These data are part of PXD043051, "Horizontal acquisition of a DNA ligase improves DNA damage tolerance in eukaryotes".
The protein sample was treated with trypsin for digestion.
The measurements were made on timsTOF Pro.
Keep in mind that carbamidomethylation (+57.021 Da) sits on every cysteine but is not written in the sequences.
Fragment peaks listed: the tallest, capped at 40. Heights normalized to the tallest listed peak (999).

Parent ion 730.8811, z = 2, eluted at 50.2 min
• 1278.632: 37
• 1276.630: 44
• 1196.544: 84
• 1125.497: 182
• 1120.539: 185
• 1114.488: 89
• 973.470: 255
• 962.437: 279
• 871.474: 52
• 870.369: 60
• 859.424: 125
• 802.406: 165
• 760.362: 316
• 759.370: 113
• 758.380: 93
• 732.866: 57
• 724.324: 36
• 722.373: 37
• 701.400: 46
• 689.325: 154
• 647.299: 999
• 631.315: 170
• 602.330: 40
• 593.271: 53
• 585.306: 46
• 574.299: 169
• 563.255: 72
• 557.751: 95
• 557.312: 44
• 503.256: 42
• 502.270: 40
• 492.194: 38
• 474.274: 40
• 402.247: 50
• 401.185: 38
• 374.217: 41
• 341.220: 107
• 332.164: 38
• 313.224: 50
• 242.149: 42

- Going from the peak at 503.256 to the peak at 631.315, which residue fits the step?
  The interval measures 128.059 and matches glutamine (Q), residue mass 128.059.

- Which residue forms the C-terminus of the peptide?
  Arginine, written R.

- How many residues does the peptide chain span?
  It has 13 residues.

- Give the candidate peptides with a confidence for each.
  ALGVFNVEQEAQR - 99%

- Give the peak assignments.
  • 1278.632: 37 [unknown]
• 1276.630: 44 [y11]
• 1196.544: 84 [unknown]
• 1125.497: 182 [unknown]
• 1120.539: 185 [y9]
• 1114.488: 89 [unknown]
• 973.470: 255 [y8]
• 962.437: 279 [unknown]
• 871.474: 52 [unknown]
• 870.369: 60 [unknown]
• 859.424: 125 [y7]
• 802.406: 165 [unknown]
• 760.362: 316 [y6]
• 759.370: 113 [unknown]
• 758.380: 93 [unknown]
• 732.866: 57 [unknown]
• 724.324: 36 [unknown]
• 722.373: 37 [parent-NH3++]
• 701.400: 46 [b7]
• 689.325: 154 [unknown]
• 647.299: 999 [unknown]
• 631.315: 170 [y5]
• 602.330: 40 [b6]
• 593.271: 53 [unknown]
• 585.306: 46 [b6-NH3]
• 574.299: 169 [unknown]
• 563.255: 72 [unknown]
• 557.751: 95 [unknown]
• 557.312: 44 [unknown]
• 503.256: 42 [y4]
• 502.270: 40 [unknown]
• 492.194: 38 [unknown]
• 474.274: 40 [unknown]
• 402.247: 50 [unknown]
• 401.185: 38 [unknown]
• 374.217: 41 [y3]
• 341.220: 107 [b4]
• 332.164: 38 [unknown]
• 313.224: 50 [a4]
• 242.149: 42 [b3]